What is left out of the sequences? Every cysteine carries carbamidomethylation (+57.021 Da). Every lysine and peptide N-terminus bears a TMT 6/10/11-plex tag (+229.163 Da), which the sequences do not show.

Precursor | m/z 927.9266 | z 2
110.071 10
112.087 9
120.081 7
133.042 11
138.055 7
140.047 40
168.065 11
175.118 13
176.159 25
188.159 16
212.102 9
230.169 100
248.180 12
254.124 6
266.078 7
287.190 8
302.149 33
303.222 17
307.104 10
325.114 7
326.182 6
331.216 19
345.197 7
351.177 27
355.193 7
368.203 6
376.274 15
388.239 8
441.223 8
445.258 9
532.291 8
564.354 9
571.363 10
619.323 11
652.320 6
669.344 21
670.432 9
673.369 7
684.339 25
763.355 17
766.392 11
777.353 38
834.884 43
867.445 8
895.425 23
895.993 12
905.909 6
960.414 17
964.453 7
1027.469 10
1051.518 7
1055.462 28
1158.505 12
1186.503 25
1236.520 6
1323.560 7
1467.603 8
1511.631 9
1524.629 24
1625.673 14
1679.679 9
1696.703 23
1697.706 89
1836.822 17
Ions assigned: y2 +PW (302.149), y5 +PNR (669.344), y7 +CM (960.414), y9 +FE (1236.520), y10 +S (1323.560), y12 +GS (1467.603), y13 +G (1524.629), b1 +T (331.216), b2 +G (388.239), b3 +G (445.258), b4 +S (532.291), b5 +S (619.323), b6 +F (766.392), b7 +E (895.425), b8 +C (1055.462), b9 +M (1186.503), b12(2+) +PNR (777.353), y3-17 (441.223), y5-17 (652.320), a1 (303.222), a8 (1027.469), a9 (1158.505), internal PNR (368.203), R-17 immonium (112.087), F immonium (120.081), C(cam) immonium (133.042), intact tag (230.169)
Call: TGGSSFECMPNRPW
Confidence: confident, 99%
Lower-ranked matches: none close
Modifications: only the fixed ones
Intensity explained: 46%
Taxon: Nematostella vectensis
Precursor neutral mass: 1853.839 Da
Cleavage: one end was not made by the enzyme
Order not fixed by the main ion series: P10-R12, P13-W14

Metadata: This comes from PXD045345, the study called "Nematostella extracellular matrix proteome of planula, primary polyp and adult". The sample derives from Nematostella vectensis. Conditions of this sample: material: decellularized mesoglea (extracellular matrix). Digestion enzyme: trypsin. Source instrument: Q Exactive.